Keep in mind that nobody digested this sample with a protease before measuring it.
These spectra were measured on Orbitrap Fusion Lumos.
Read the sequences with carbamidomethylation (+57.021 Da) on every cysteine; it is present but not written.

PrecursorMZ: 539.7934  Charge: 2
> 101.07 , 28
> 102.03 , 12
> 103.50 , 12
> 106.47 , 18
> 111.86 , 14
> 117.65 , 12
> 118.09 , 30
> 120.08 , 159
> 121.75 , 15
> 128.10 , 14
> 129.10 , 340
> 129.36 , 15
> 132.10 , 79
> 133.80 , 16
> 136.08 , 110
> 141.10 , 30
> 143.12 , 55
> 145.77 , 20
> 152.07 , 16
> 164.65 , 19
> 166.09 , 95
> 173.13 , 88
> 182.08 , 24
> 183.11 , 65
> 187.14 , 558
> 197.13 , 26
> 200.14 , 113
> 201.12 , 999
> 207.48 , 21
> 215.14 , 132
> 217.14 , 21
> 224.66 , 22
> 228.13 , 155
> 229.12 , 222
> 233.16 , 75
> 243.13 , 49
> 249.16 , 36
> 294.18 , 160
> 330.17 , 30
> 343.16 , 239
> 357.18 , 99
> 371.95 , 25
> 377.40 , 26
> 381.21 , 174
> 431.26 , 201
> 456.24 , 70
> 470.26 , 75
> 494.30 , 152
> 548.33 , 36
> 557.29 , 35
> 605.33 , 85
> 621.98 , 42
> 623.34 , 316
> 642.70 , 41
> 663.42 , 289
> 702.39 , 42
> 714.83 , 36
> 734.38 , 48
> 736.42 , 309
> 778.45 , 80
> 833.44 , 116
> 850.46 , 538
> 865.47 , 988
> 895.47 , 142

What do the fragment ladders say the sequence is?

Precursor (2+) at m/z 539.7934: neutral mass 1077.572 Da.

y-ion ladder, read starting at the C-terminus, from H2O plus a proton (19.018):
y1 166.09: +147.07 = F
y2 294.18: +128.09 = K
y3 381.21: +87.03 = S
y4 494.30: +113.09 = L/I
y5 623.34: +129.04 = E
y6 736.42: +113.08 = L/I
y7 850.46: +114.04 = N
Interval from the last y ion to the full peptide (MH+): 228.12 = possibly D + L/I, or E + V (order not shown)

The b series is read from the N-terminus and starts from a proton (1.007):
b2 229.12: +228.11 = possibly D + L/I, or E + V, or M + P (order not shown)
b3 343.16: +114.04 = N
b4 456.24: +113.08 = L/I

That gives [228.11 Da]NLELSKF; these steps do not settle the rest. Read L as L or I.

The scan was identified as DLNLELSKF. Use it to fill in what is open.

DL weighs 228.111, for the gap of 228.11.
The peptide's calculated mass is 1077.571 Da.

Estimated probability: 0.99
Ion assignments:
- imm. F, 120.08
- y1+, 166.09
- internal LN-CO, 200.14
- a2+, 201.12
- internal LE-CO, 215.14
- internal LN, 228.13
- b2+, 229.12
- internal LE, 243.13
- y2+, 294.18
- internal ELS, 330.17
- b3+, 343.16
- internal NLE, 357.18
- y3+, 381.21
- b4+, 456.24
- internal LNLE, 470.26
- y4+, 494.30
- y5-H2O+, 605.33
- y5+, 623.34
- y6+, 736.42
- y7-NH3+, 833.44
- y7+, 850.46